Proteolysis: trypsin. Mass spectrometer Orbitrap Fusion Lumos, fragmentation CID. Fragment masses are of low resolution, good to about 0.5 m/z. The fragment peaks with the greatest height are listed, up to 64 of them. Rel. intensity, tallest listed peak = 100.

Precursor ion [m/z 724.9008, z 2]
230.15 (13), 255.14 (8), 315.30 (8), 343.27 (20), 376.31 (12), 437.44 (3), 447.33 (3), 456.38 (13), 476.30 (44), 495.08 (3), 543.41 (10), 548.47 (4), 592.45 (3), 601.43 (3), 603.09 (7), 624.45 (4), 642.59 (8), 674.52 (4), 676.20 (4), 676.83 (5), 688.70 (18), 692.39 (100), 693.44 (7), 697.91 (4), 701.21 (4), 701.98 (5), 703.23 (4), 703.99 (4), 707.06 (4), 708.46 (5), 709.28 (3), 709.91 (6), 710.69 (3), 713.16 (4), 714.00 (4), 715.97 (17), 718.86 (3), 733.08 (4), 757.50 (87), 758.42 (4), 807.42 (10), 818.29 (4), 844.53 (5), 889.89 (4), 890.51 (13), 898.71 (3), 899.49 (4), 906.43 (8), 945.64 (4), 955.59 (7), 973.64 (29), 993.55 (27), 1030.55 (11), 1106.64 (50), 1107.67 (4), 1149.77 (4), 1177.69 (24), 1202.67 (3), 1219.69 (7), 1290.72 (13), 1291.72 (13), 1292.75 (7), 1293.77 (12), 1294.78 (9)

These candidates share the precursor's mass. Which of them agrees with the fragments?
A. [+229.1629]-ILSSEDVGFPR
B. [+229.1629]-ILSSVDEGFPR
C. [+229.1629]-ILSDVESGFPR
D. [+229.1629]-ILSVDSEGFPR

Answer: D, [+229.1629]-ILSVDSEGFPR. Tally of matched b and y ions: 10 for A, 11 for B, 12 for C and 15 for D.

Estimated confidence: 0.99
Labelled peaks: 255.14 = y2-NH3, 315.30 = a1, 343.27 = b1, 456.38 = b2, 476.30 = y4, 543.41 = b3, 624.45 = b4-H2O, 642.59 = b4, 692.39 = y6, 693.44 = y6 13C, 715.97 = parent-H2O^2, 757.50 = b5, 758.42 = b5 13C, 807.42 = y7, 844.53 = b6, 906.43 = y8, 945.64 = a7, 955.59 = b7-H2O, 973.64 = b7, 993.55 = y9, 1030.55 = b8, 1106.64 = y10, 1107.67 = y10 13C, 1149.77 = a9, 1177.69 = b9